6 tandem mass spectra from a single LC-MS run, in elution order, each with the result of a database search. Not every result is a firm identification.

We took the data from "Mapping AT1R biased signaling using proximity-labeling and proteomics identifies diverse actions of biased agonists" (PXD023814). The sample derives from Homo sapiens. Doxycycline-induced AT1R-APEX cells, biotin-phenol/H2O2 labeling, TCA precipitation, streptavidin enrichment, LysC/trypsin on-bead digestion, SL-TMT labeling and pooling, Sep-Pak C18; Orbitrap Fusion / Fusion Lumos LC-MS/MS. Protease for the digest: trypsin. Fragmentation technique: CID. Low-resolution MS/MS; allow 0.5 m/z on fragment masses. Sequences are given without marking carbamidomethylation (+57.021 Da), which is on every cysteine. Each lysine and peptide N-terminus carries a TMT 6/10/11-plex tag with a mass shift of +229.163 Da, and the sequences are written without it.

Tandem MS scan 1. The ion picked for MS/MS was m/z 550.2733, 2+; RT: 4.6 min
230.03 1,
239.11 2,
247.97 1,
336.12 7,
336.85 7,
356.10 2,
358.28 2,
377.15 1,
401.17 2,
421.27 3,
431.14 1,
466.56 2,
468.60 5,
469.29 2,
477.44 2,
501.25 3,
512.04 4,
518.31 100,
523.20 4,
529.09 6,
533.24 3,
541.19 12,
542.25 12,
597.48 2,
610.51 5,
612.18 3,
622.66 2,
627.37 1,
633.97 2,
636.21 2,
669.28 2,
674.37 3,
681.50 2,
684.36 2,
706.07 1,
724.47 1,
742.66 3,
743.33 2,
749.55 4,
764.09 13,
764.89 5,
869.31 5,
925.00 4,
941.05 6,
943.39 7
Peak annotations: none
Suggested sequence: not identified
Observed mass: 1098.532 Da

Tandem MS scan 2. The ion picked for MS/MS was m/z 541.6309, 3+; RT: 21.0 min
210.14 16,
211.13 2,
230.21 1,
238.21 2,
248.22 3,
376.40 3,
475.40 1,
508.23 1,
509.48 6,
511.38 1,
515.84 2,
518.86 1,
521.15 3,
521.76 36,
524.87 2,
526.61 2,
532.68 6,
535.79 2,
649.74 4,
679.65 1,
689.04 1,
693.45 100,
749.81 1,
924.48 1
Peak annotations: none
Suggested sequence: no peptide assigned
Observed mass: 1621.871 Da

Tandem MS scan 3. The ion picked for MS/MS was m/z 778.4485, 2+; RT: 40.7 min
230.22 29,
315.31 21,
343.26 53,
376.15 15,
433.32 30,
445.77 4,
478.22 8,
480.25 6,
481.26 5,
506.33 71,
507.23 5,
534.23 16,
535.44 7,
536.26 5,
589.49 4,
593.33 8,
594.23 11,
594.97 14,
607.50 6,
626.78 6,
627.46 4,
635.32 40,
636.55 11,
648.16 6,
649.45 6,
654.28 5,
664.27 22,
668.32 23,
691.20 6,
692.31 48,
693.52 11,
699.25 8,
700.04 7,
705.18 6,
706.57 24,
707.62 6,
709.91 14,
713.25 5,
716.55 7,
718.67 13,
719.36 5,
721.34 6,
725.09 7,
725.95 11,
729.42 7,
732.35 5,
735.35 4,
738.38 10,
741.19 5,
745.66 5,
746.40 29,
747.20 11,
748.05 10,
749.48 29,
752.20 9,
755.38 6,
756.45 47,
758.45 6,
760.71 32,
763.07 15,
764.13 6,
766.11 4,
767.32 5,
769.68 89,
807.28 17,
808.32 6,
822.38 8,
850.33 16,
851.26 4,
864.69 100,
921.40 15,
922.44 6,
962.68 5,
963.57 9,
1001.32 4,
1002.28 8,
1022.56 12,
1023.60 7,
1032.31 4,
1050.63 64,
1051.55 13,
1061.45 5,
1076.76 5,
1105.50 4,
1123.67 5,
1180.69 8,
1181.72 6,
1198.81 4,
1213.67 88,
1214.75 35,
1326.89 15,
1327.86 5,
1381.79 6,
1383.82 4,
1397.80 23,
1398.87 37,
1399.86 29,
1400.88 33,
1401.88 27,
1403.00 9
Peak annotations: y7+ at 864.69 | prec-H2O++ at 769.68 | y9+ at 1213.67 | b2+ at 506.33 | y8+ at 1050.63 | b1+ at 343.26 | b3+ at 692.31 | y4+ at 635.32 | y9+ iso1 at 1214.75 | y2+ at 433.32 | b4+ at 749.48 | y5+ at 706.57 | a1+ at 315.31 | y3+ at 534.23 | y1+ at 376.15 | b6+ at 921.40 | y8+ iso1 at 1051.55 | b7+ at 1022.56 | b9+ at 1180.69 | b7+ iso1 at 1023.60 | y9++ at 607.50 | y5+ iso1 at 707.62 | b9+ iso1 at 1181.72 | b6+ iso1 at 922.44 | b8+ at 1123.67 | b2+ iso1 at 507.23
Suggested sequence: IYWGTATTGK
Assignment confidence: 90%
Modifications: only the fixed ones
Calculated mass: 1554.8812 Da
Backbone bonds with an ion: 9 of 9
Observed mass: 1554.882 Da

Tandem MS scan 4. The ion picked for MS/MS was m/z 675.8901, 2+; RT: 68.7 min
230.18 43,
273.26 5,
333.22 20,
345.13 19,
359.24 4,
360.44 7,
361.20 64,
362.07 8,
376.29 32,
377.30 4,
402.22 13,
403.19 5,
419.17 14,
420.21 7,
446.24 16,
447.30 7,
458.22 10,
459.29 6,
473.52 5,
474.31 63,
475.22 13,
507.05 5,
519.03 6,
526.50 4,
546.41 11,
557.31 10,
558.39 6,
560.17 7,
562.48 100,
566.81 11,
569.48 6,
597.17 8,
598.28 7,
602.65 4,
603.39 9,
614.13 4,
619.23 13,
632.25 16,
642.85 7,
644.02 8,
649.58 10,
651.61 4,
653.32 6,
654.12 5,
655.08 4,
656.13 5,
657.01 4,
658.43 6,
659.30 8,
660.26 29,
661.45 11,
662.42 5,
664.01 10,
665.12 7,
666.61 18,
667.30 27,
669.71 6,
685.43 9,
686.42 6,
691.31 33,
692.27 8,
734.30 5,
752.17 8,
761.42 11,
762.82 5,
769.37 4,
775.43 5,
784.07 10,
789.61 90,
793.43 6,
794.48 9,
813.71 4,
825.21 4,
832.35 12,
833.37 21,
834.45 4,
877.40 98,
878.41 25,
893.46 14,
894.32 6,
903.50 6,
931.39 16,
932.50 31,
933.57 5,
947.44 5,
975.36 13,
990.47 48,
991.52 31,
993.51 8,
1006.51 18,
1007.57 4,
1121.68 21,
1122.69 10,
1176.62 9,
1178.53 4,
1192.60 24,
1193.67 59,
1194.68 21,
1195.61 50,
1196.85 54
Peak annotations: none
Suggested sequence: none found
Observed mass: 1349.766 Da

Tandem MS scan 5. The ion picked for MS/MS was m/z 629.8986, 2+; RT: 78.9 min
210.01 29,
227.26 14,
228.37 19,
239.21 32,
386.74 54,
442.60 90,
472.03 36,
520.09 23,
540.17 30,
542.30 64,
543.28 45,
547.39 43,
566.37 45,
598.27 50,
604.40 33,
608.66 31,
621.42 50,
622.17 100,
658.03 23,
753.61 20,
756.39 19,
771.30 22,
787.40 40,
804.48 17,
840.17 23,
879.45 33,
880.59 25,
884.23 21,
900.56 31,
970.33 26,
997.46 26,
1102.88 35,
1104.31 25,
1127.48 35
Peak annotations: none
Suggested sequence: unknown
Observed mass: 1257.783 Da

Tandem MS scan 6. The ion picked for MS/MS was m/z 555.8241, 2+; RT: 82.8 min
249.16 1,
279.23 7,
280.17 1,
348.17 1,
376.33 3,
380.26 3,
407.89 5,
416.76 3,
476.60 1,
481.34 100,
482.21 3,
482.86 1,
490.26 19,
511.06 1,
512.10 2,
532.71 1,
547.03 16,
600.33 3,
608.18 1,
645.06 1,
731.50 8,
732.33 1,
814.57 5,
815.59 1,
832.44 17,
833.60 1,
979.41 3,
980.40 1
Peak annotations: b6+ at 832.44 | prec-H2O++ at 547.03 | b5+ at 731.50 | y2+ at 279.23 | b6-H2O+ at 814.57 | b4+ at 600.33 | y3+ at 380.26 | b7+ at 979.41 | b6+ iso1 at 833.60 | b6-H2O+ iso1 at 815.59 | b5+ iso1 at 732.33 | b7+ iso1 at 980.40
Suggested sequence: IGTVMTFL
Assignment confidence: 85%
Modifications: only the fixed ones
Calculated mass: 1109.6358 Da
Backbone bonds with an ion: 4 of 7
Organism: Homo sapiens
Observed mass: 1109.634 Da